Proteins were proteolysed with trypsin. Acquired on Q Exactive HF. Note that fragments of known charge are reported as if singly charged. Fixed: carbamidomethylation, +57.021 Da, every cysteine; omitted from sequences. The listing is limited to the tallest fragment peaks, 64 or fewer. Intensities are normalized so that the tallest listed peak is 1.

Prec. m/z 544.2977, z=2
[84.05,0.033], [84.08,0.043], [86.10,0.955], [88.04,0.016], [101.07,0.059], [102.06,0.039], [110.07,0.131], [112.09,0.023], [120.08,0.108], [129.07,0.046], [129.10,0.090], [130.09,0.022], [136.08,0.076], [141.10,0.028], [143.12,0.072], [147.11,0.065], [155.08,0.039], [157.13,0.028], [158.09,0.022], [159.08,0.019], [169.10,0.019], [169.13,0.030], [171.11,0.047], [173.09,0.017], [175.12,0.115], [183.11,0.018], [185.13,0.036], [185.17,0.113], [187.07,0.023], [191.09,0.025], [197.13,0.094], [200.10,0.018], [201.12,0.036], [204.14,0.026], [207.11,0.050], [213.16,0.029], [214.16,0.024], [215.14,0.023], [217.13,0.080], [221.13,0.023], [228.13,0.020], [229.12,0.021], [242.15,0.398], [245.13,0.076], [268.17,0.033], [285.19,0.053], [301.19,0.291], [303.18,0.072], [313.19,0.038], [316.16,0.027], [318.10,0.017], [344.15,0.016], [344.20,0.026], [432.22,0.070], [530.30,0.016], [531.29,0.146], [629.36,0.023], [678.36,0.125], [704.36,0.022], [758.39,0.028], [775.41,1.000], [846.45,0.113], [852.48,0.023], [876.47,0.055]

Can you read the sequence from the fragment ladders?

Precursor at m/z 544.2977 and 2+, hence neutral mass 1086.581 Da.

y series (read from the C-terminus; start 19.018, water plus a proton):
y1 175.12: +156.10 = R
y? 303.18: +128.06 = possibly Q, or A + G (order not shown)
y? 432.22: +129.04 = E
y? 531.29: +99.07 = V
y? 678.36: +147.07 = F
y? 775.41: +97.05 = P
y? 846.45: +71.04 = A
Last y ion to whole peptide (MH+): 241.14 = possibly L/I + Q (order not shown)

Take a proton (1.007) as the start and read the b series from the N-terminus:
b? 129.07: +128.06 = possibly Q, or A + G (order not shown)
b? 242.15: +113.08 = L/I
b? 313.19: +71.04 = A

These singly charged ions give only part of the sequence: <gap 128.06>LAPFVE<gap 128.06>R. Any L could be I.

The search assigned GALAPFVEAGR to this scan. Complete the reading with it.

GA weighs 128.059, for the gap of 128.06.
AG weighs 128.059, for the gap of 128.06.
Its calculated mass is 1086.582 Da, and the precursor gives 1086.581.

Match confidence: confident
Fragment ions:
| m/z | ion |
|---|---|
| 775.41 | y7 |
| 86.10 | imm L/I |
| 242.15 | b3 |
| 531.29 | y5 |
| 678.36 | y6 |
| 175.12 | y1 |
| 846.45 | y8 |
| 120.08 | imm F |
| 217.13 | internal-PF-CO |
| 245.13 | internal-PF |
| 303.18 | y3 |
| 432.22 | y4 |
| 101.07 | a2 |
| 285.19 | a4 |
| 129.07 | b2 |
| 102.06 | imm E |
| 313.19 | b4 |
| 185.13 | internal-AL |
| 201.12 | internal-VE-CO |
| 84.05 | imm E-H2O |
| 157.13 | internal-AL-CO |
| 758.39 | y7-NH3 |
| 141.10 | internal-AP-CO |
| 344.20 | internal-PFV |
| 214.16 | a3 |
| 112.09 | imm R-NH3 |
| 158.09 | y1-NH3 |
| 229.12 | internal-VE |
| 169.10 | internal-AP |